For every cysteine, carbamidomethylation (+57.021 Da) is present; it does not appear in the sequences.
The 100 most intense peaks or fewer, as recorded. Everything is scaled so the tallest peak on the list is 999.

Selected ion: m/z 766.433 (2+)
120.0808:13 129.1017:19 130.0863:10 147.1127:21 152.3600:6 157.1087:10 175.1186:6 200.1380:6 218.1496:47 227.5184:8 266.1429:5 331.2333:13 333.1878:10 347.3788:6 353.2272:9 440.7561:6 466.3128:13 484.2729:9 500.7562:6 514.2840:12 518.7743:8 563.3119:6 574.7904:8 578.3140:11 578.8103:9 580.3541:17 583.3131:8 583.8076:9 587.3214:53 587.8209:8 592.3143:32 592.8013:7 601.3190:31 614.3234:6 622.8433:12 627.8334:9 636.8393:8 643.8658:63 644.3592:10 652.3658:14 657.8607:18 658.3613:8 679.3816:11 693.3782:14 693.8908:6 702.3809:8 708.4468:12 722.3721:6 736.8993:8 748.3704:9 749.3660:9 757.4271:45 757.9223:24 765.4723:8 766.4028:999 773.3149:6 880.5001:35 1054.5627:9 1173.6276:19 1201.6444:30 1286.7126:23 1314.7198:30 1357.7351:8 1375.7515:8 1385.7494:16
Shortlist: {"RPVLNKGDSSFIAK": "99%"}
Calculated monoisotopic mass: 1530.8518 Da
Matched intensity: 28%
Backbone bonds with an ion: 11 of 13
Organism: Saccharomyces cerevisiae
Precursor neutral mass: 1530.851 Da
Fragment annotation: 120.08 = immonium F, 129.10 = y(1)-H2O+, 130.09 = y(1)-NH3+, 147.11 = y(1)+, 200.14 = y(2)-H2O+, 218.15 = y(2)+, 331.23 = y(3)+, 353.23 = b(3)+, 440.76 = b(8)++, 466.31 = b(4)+, 484.27 = b(9)++, 518.77 = b(10)-H2O++, 580.35 = b(5)+, 592.31 = b(11)-H2O++, 592.80 = b(11)-NH3++, 601.32 = b(11)++, 652.37 = y(6)+, 657.86 = b(12)++, 658.36 = b(12)++ iso1, 679.38 = y(13)-H2O++, 693.38 = b(13)++, 708.45 = b(6)+, 757.43 = prec-H2O++, 757.92 = prec-H2O++ iso1, 880.50 = b(8)+, 1054.56 = b(10)+, 1286.71 = a(12)+, 1314.72 = b(12)+, 1357.74 = y(13)-H2O+, 1375.75 = y(13)+, 1385.75 = b(13)+

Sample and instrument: Taxonomy: Saccharomyces cerevisiae. Sample conditions: material: mitochondria. Digestion enzyme: trypsin. Spectra were acquired on Orbitrap Exploris 480.